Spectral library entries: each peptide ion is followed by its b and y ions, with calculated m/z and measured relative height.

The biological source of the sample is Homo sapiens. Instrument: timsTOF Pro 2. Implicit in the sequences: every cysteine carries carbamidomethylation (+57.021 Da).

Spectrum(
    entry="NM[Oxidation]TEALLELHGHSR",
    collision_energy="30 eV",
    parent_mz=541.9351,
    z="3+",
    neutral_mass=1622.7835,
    peak_list=[(297.149,77,"y5^2+"),(353.691,64,"y6^2+"),(399.210,49,"y3"),(418.212,62,"y7^2+"),(456.231,44,"y4"),(474.754,66,"y8^2+"),(531.296,45,"y9^2+"),(566.815,74,"y10^2+"),(593.290,93,"y5"),(631.336,39,"y11^2+"),(676.297,58,"b6"),(681.827,37,"b12^2+"),(681.860,61,"y12^2+"),(706.374,37,"y6"),(835.417,100,"y7"),(948.501,58,"y8"),(1061.585,15,"y9"),(1132.622,49,"y10")]
)

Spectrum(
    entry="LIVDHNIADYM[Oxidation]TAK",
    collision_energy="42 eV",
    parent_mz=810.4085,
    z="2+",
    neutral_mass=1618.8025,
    peak_list=[(227.175,53,"b2"),(319.198,100,"y3"),(326.244,43,"b3"),(466.233,37,"y4"),(578.330,44,"b5"),(629.296,52,"y5"),(692.373,49,"b6"),(744.323,40,"y6"),(805.457,42,"b7"),(815.360,28,"y7"),(876.494,26,"b8"),(928.444,57,"y8"),(991.521,24,"b9"),(1042.487,18,"y9"),(1154.584,73,"b10"),(1179.546,41,"y10"),(1301.620,74,"b11"),(1393.642,35,"y12")]
)

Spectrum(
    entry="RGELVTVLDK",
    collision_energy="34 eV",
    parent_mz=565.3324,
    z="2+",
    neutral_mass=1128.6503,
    peak_list=[(262.140,58,"y2"),(474.292,69,"y4"),(555.325,83,"b5"),(575.340,86,"y5"),(656.373,29,"b6"),(755.441,100,"b7"),(868.525,29,"b8"),(983.552,15,"b9")]
)

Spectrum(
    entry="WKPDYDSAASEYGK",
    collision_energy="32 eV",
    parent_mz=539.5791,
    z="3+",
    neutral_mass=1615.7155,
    peak_list=[(367.198,38,"y3"),(482.214,100,"b8^2+"),(583.272,63,"y5"),(654.309,91,"y6"),(707.302,54,"b12^2+"),(725.346,34,"y7"),(805.352,63,"b6"),(812.378,44,"y8"),(927.405,48,"y9"),(963.421,47,"b8")]
)

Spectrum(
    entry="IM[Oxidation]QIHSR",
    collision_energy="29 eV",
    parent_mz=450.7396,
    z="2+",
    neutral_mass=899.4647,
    peak_list=[(389.185,70,"b3"),(399.210,100,"y3"),(502.269,81,"b4"),(640.353,58,"y5"),(787.388,96,"y6")]
)

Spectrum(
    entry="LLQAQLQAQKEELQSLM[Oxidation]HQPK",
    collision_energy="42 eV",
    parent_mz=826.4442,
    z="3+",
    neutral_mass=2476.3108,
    peak_list=[(355.234,57,"b3"),(509.283,72,"y4"),(549.292,76,"y9^2+"),(656.318,34,"y5"),(667.414,72,"b6"),(841.930,94,"y14^2+"),(856.435,26,"y7"),(905.959,79,"y15^2+"),(984.493,49,"y8"),(994.568,50,"b9"),(1026.531,100,"y17^2+"),(1062.049,96,"y18^2+"),(1117.583,51,"b19^2+")]
)